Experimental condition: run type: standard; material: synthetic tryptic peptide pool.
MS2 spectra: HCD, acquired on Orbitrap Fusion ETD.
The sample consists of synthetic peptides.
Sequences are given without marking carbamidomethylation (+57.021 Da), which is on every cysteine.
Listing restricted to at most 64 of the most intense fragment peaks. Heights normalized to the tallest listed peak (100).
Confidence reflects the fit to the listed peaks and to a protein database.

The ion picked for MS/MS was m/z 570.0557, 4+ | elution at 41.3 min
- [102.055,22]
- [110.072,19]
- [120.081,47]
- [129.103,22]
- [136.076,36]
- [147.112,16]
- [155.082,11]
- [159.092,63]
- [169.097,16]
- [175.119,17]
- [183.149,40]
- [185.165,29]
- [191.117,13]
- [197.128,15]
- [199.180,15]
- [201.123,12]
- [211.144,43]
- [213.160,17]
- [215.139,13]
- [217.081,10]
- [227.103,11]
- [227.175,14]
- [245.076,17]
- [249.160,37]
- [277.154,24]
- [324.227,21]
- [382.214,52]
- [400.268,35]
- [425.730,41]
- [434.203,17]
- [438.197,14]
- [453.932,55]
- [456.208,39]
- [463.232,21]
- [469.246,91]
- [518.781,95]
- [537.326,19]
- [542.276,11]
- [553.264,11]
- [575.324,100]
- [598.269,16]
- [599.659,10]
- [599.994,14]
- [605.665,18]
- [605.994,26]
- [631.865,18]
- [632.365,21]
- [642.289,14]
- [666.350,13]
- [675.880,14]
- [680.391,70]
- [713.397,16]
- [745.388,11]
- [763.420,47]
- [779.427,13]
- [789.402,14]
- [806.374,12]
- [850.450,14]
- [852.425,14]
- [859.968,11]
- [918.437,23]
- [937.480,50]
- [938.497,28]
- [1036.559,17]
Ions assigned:
y1 +R: 175.12
y3 +PK: 400.27
y4 +H: 537.33
y6 +PE: 763.42
y6++: 382.21
y7 +S: 850.45
y7++: 425.73
y8 +S: 937.48
y8++: 469.25
y9 +V: 1036.56
y9++: 518.78
y10++ +L: 575.32
y11++ +L: 631.87
y12++ +P: 680.39
y12+++: 453.93
y17+++: 605.67
b2 +LY: 277.15
b3 +W: 463.23
b7: 789.40
b8 +E: 918.44
b4-H2O: 542.28
a2: 249.16
int PG: 155.08
int PL-CO: 183.15
int LV-CO: 185.17
int LL-CO: 199.18
int PL: 211.14
int LV: 213.16
int EP: 227.10
int LL: 227.18
int PLL: 324.23
int PGTAE: 456.21
int PGTAEP: 553.26
imm E: 102.06
imm H: 110.07
imm Y: 136.08
imm W: 159.09
y17+++ 13C: 605.99
y11++ 13C: 632.37
y8 13C: 938.50
Match: LYWPGTAEPLLVSSPEHPKR
Match probability: 99%
Chemical formula: C106H161N27O29 | Monoisotopic mass: 2276.1954 Da | Precursor mass error: -0.7 ppm | Matched intensity: 78% | Specificity: one end was not made by the enzyme | Order not fixed by the main ion series: L1-Y2, P4-A7, P15-E16, P18-K19